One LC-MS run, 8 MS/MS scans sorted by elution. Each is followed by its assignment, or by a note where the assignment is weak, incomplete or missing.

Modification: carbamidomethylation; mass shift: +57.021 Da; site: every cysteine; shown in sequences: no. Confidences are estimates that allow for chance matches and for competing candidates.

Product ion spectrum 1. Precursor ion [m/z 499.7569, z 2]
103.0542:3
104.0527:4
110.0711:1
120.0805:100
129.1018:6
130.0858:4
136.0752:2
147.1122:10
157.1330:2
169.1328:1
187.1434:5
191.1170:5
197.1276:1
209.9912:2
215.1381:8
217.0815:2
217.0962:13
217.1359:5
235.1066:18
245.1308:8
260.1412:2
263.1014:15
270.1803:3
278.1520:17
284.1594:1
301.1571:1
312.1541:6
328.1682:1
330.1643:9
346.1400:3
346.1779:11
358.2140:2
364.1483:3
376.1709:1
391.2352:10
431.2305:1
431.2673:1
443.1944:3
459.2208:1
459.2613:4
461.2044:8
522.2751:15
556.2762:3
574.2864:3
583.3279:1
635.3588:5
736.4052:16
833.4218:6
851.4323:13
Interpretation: FDTIMIMK (prob. 99%)
Modifications: none | Precursor mass error: +1.6 ppm | Intensity explained: 87% | Bond coverage: 7 of 7 | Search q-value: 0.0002 | Cleavage: one end was not made by the enzyme | Residues whose order the peaks leave open: none
Ion assignments:
m/z 104.0527: Imm-M
m/z 120.0805: Imm-F
m/z 129.1018: y1-18
m/z 130.0858: y1-17
m/z 147.1122: y1
m/z 187.1434: int. TI-28
m/z 197.1276: int. TI-18
m/z 215.1381: int. TI
m/z 217.0815: int. DT
m/z 217.1359: int. IM-28
m/z 235.1066: a2
m/z 245.1308: int. IM
m/z 260.1412: y2-18
m/z 263.1014: b2
m/z 278.1520: y2
m/z 312.1541: int. DTI-18
m/z 328.1682: int. TIM-18
m/z 330.1643: int. DTI
m/z 346.1400: b3-18
m/z 346.1779: int. TIM
m/z 358.2140: int. IMI
m/z 364.1483: b3
m/z 376.1709: int. MIM
m/z 391.2352: y3
m/z 459.2208: b4-18
m/z 459.2613: int. TIMI
m/z 461.2044: int. DTIM
m/z 522.2751: y4
m/z 635.3588: y5
m/z 736.4052: y6
m/z 833.4218: y7-18
m/z 851.4323: y7

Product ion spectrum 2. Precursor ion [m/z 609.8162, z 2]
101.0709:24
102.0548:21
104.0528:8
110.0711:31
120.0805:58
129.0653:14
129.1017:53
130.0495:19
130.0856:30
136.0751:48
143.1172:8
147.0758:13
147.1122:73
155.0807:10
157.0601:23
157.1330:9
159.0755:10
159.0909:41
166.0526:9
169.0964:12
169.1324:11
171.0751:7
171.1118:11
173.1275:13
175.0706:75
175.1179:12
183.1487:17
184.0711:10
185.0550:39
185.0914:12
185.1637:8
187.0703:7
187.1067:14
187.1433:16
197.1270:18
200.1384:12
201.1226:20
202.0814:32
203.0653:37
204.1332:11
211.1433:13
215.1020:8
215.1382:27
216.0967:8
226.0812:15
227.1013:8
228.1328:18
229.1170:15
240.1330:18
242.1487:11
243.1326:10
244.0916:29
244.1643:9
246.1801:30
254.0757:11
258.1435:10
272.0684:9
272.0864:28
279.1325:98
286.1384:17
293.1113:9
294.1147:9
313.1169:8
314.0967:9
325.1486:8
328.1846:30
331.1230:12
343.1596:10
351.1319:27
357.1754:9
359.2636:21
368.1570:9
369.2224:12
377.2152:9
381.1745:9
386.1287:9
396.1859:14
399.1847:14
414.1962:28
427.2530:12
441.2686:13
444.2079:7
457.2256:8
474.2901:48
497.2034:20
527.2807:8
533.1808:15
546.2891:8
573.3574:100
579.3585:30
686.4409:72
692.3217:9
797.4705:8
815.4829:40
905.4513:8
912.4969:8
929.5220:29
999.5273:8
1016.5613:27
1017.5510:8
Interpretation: DSSNEIVDLVK (prob. 99%)
Modifications: none | Precursor mass error: +3.2 ppm | Intensity explained: 42% | Bond coverage: 9 of 10 | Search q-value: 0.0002 | Cleavage: one end was not made by the enzyme | Residues whose order the peaks leave open: D1-S2
Ion assignments:
m/z 102.0548: Imm-E
m/z 129.1017: y1-18
m/z 130.0856: y1-17
m/z 147.1122: y1
m/z 175.0706: a2
m/z 185.0550: b2-18
m/z 203.0653: b2
m/z 246.1801: y2
m/z 272.0864: b3-18
m/z 328.1846: int. IVD
m/z 331.1230: int. SNE
m/z 357.1754: int. NEI
m/z 359.2636: y3
m/z 386.1287: b4-18
m/z 427.2530: int. VDLV
m/z 441.2686: int. IVDL
m/z 444.2079: int. SNEI
m/z 457.2256: int. EIVD
m/z 474.2901: y4
m/z 533.1808: b5
m/z 573.3574: y5
m/z 686.4409: y6
m/z 797.4705: y7-18
m/z 815.4829: y7
m/z 912.4969: y8-17
m/z 929.5220: y8
m/z 999.5273: y9-17
m/z 1016.5613: y9

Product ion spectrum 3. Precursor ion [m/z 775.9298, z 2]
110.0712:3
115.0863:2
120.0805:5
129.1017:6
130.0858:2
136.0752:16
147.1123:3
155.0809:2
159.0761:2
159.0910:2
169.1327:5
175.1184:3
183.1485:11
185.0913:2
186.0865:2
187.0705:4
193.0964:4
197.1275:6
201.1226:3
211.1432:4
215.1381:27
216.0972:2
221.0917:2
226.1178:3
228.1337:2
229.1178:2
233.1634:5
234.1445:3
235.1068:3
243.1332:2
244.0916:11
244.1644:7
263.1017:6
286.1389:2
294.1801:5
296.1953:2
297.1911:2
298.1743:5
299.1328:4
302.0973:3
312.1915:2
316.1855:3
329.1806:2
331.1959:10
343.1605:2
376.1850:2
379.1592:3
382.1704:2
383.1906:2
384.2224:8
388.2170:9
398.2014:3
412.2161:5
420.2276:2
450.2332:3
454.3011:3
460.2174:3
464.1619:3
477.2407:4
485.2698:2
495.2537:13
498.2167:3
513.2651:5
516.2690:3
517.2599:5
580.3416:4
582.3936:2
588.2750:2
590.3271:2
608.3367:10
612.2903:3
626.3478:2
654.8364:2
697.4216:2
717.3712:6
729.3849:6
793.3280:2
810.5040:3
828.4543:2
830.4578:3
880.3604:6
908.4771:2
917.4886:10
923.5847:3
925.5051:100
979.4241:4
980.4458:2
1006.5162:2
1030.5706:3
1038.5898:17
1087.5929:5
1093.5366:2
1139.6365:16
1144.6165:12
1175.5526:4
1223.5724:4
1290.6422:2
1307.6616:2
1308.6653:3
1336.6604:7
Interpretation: SGGPITIPVGPETLGR (prob. 90%)
Modifications: none | Precursor mass error: -0.9 ppm | Intensity explained: 37% | Bond coverage: 7 of 15 | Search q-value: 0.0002 | Cleavage: one end was not made by the enzyme | Residues whose order the peaks leave open: S1-P4, G10-G15
Ion assignments:
m/z 175.1184: y1
m/z 294.1801: int. PIT-18
m/z 299.1328: b4
m/z 312.1915: int. PIT
m/z 383.1906: int. VGPE
m/z 384.2224: a5
m/z 412.2161: b5
m/z 485.2698: a6
m/z 495.2537: b6-18
m/z 513.2651: b6
m/z 608.3367: b7-18
m/z 626.3478: b7
m/z 729.3849: y7
m/z 828.4543: y8
m/z 908.4771: y9-17
m/z 925.5051: y9
m/z 1038.5898: y10
m/z 1139.6365: y11

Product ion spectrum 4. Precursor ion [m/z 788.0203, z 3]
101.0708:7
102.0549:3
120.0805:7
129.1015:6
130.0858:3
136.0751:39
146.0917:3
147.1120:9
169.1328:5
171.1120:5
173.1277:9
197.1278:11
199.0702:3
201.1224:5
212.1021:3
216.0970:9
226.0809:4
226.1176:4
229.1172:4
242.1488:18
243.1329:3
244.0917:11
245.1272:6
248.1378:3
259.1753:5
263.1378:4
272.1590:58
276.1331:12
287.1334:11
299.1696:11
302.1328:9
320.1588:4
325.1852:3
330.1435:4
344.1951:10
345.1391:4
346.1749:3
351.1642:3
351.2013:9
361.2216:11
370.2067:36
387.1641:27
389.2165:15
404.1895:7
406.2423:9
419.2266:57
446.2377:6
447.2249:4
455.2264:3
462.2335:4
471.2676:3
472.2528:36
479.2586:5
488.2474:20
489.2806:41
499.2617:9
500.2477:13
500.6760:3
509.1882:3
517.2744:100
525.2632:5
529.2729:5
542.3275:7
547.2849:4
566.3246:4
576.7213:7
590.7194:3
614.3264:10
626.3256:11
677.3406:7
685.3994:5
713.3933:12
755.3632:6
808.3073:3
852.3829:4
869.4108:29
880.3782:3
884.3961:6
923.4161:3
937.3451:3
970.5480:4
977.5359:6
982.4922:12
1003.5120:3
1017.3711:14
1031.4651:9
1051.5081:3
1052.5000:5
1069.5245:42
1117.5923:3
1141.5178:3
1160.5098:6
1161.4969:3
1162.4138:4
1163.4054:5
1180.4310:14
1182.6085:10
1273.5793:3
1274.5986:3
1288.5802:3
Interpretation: NEEDKDNDGYISLNEFQGFK (prob. 99%)
Modifications: none | Precursor mass error: -0.3 ppm | Intensity explained: 28% | Bond coverage: 11 of 19 | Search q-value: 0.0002 | Cleavage: one end was not made by the enzyme | Residues whose order the peaks leave open: N1-E2, E3-G9, G18-F19
Ion assignments:
m/z 101.0708: Imm-Q
m/z 102.0549: Imm-E
m/z 120.0805: Imm-F
m/z 129.1015: y1-18
m/z 130.0858: y1-17
m/z 136.0751: Imm-Y
m/z 147.1120: y1
m/z 216.0970: a2
m/z 226.0809: b2-18
m/z 244.0917: b2
m/z 345.1391: a3
m/z 351.2013: y3
m/z 462.2335: y4-17
m/z 479.2586: y4
m/z 500.6760: b9-17^2
m/z 509.1882: b9^2
m/z 590.7194: b10^2
m/z 626.3256: y5
m/z 755.3632: y6
m/z 852.3829: y7-17
m/z 869.4108: y7
m/z 982.4922: y8
m/z 1017.3711: b9
m/z 1051.5081: y9-18
m/z 1052.5000: y9-17
m/z 1069.5245: y9
m/z 1162.4138: b10-18
m/z 1163.4054: b10-17
m/z 1180.4310: b10
m/z 1182.6085: y10

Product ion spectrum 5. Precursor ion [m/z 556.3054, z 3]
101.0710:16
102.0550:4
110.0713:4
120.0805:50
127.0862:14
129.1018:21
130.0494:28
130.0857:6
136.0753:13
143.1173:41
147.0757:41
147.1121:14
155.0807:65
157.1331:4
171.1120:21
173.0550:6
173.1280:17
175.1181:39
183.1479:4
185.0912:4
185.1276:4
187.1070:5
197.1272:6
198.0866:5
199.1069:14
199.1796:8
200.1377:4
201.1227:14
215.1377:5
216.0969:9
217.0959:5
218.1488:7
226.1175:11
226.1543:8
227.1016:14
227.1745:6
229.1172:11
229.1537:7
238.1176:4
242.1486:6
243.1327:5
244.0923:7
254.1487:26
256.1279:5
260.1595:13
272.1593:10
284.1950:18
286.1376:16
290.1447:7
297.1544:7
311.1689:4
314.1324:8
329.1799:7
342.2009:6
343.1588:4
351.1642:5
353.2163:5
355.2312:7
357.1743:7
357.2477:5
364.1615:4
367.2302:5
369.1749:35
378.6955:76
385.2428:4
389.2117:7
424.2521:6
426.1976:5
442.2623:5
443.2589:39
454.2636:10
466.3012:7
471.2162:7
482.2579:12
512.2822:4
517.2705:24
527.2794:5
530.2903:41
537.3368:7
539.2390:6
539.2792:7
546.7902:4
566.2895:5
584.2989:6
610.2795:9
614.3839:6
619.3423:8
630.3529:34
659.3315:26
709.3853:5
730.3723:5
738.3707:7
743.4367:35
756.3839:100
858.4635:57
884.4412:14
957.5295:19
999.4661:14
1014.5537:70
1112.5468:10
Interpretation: GLLASIIDGAPESPQAK (prob. 99%)
Modifications: none | Precursor mass error: +0.4 ppm | Intensity explained: 43% | Bond coverage: 13 of 16 | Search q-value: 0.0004 | Cleavage: one end was not made by the enzyme | Residues whose order the peaks leave open: G1-L2, G9-A10, P14-Q15
Ion assignments:
m/z 101.0710: Imm-Q
m/z 102.0550: Imm-E
m/z 129.1018: y1-18
m/z 130.0857: y1-17
m/z 143.1173: a2
m/z 147.1121: y1
m/z 171.1120: b2
m/z 200.1377: y2-18
m/z 201.1227: y2-17
m/z 218.1488: y2
m/z 226.1175: int. GAP
m/z 244.0923: int. DGA
m/z 254.1487: int. LAS-18
m/z 272.1593: int. LAS
m/z 284.1950: b3
m/z 286.1376: int. IDG
m/z 297.1544: int. PQA
m/z 314.1324: int. PES
m/z 329.1799: y3-17
m/z 342.2009: int. IID
m/z 355.2312: b4
m/z 357.1743: int. IDGA
m/z 378.6955: y7^2
m/z 385.2428: int. LLAS
m/z 424.2521: b5-18
m/z 442.2623: b5
m/z 443.2589: y4
m/z 512.2822: y5-18
m/z 530.2903: y5
m/z 537.3368: b6-18
m/z 539.2390: int. PESPQ
m/z 610.2795: int. PESPQA
m/z 659.3315: y6
m/z 738.3707: y7-18
m/z 756.3839: y7
m/z 884.4412: y9
m/z 999.4661: y10
m/z 1112.5468: y11

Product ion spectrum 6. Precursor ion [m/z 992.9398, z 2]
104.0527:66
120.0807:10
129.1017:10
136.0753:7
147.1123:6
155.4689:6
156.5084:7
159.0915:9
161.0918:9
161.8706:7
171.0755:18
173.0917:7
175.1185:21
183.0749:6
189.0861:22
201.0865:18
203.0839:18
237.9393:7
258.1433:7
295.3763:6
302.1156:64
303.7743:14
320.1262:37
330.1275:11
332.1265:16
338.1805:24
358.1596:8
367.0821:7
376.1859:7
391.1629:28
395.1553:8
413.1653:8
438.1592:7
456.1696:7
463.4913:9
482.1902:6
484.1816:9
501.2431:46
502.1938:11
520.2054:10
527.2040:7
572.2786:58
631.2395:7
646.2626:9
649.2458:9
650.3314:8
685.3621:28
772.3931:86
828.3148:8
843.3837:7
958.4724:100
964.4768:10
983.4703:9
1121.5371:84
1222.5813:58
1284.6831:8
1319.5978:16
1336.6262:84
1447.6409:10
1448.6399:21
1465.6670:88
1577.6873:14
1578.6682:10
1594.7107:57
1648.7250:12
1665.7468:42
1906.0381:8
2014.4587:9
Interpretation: STMAEENTYWSLAYYR (prob. 99%)
Modifications: none | Precursor mass error: -1.1 ppm | Intensity explained: 82% | Bond coverage: 14 of 15 | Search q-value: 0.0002 | Cleavage: one end was not made by the enzyme | Residues whose order the peaks leave open: S1-T2
Ion assignments:
m/z 104.0527: Imm-M
m/z 136.0753: Imm-Y
m/z 159.0915: Imm-W
m/z 161.0918: a2
m/z 171.0755: b2-18
m/z 173.0917: int. AE-28
m/z 175.1185: y1
m/z 183.0749: int. AE-18
m/z 189.0861: b2
m/z 201.0865: int. AE
m/z 203.0839: int. MA
m/z 302.1156: b3-18
m/z 320.1262: b3
m/z 330.1275: int. AEE
m/z 332.1265: int. MAE
m/z 338.1805: y2
m/z 391.1629: b4
m/z 501.2431: y3
m/z 502.1938: b5-18
m/z 520.2054: b5
m/z 572.2786: y4
m/z 631.2395: b6-18
m/z 649.2458: b6
m/z 685.3621: y5
m/z 772.3931: y6
m/z 958.4724: y7
m/z 1121.5371: y8
m/z 1222.5813: y9
m/z 1319.5978: y10-17
m/z 1336.6262: y10
m/z 1448.6399: y11-17
m/z 1465.6670: y11
m/z 1577.6873: y12-17
m/z 1594.7107: y12
m/z 1648.7250: y13-17
m/z 1665.7468: y13

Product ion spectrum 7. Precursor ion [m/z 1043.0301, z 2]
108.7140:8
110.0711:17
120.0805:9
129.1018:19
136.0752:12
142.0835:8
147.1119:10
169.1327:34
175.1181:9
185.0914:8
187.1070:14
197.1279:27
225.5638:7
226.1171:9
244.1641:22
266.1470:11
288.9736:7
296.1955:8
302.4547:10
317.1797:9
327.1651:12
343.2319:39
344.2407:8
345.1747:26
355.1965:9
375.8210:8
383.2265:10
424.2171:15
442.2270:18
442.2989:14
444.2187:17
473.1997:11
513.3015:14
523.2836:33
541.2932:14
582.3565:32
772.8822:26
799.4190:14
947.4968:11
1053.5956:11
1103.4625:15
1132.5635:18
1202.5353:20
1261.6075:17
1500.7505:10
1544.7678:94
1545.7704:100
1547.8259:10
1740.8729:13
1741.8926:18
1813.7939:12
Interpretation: VSGTPVPSVEWFQNN(+0.98)VPVK (prob. 55%); or VSGTPVPSVEWFQN(+0.98)NVPVK (prob. 20%); or VSGTPVPSVEWFQ(+0.98)NNVPVK (prob. 10%)
Ion assignments (top candidate):
m/z 120.0805: Imm-F
m/z 129.1018: y1-18
m/z 147.1119: y1
m/z 169.1327: int. PV-28
m/z 185.0914: int. PS
m/z 187.1070: b2
m/z 197.1279: int. PV
m/z 226.1171: b3-18
m/z 296.1955: int. VPV
m/z 317.1797: a4
m/z 327.1651: b4-18
m/z 343.2319: y3
m/z 345.1747: b4
m/z 355.1965: int. GTPV
m/z 383.2265: int. VPSV
m/z 424.2171: b5-18
m/z 442.2270: b5
m/z 442.2989: y4
m/z 513.3015: a6
m/z 523.2836: b6-18
m/z 541.2932: b6
m/z 772.8822: y13^2
m/z 799.4190: y7
m/z 1132.5635: y9
m/z 1261.6075: y10
m/z 1544.7678: y13
m/z 1545.7704: y13 13C
m/z 1740.8729: y15

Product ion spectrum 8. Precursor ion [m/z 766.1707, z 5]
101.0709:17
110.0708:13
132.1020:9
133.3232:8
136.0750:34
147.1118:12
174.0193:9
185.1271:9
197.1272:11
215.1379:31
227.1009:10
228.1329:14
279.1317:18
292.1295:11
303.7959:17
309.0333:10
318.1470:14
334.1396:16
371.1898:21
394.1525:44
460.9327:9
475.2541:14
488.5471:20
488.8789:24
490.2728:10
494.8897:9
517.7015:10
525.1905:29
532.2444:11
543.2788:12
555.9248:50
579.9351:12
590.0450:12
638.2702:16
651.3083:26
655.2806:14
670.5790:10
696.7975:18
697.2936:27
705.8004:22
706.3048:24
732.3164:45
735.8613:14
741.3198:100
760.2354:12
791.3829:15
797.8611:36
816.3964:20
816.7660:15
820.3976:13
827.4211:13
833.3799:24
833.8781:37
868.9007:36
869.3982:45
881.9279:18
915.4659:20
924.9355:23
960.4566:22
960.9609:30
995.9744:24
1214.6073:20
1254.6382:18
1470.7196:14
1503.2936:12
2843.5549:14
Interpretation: HSMDRPADAQEATAIAAVAASYQANADAIVCLTHTGK picked at isotope +1 (prob. 90%)
Modifications: only the fixed ones | Intensity explained: 64% | Bond coverage: 15 of 36 | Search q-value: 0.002 | Residues whose order the peaks leave open: H1-A12, S21-Q23, A24-A26, D27-I29, C31-L32, T33-G36
Ion assignments:
m/z 101.0709: Imm-Q
m/z 110.0708: Imm-H
m/z 136.0750: Imm-Y
m/z 147.1118: y1
m/z 185.1271: int. AI
m/z 197.1272: int. LT-18
m/z 215.1379: int. LT
m/z 292.1295: int. YQ
m/z 371.1898: int. ADAI
m/z 532.2444: b15^3
m/z 543.2788: y5
m/z 555.9248: b16^3
m/z 655.2806: b12^2
m/z 696.7975: b13-18^2
m/z 697.2936: b13-17^2
m/z 705.8004: b13^2
m/z 706.3048: b6-18
m/z 732.3164: b14-18^2
m/z 735.8613: y14^2
m/z 741.3198: b14^2
m/z 791.3829: y15-17^2
m/z 797.8611: b15^2
m/z 816.3964: y7
m/z 833.3799: b16^2
m/z 833.8781: b16^2 13C
m/z 868.9007: b17^2
m/z 869.3982: b17^2 13C
m/z 915.4659: y8
m/z 924.9355: y17^2
m/z 960.4566: y18^2
m/z 960.9609: y18^2 13C
m/z 995.9744: y19^2
m/z 1214.6073: y11
m/z 1470.7196: y14

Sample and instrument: Sample from Actinia fragacea. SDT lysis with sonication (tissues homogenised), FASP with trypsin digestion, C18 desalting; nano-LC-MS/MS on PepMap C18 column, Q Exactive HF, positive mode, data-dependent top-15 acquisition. Protease: trypsin. The spectra were recorded on Q Exactive HF.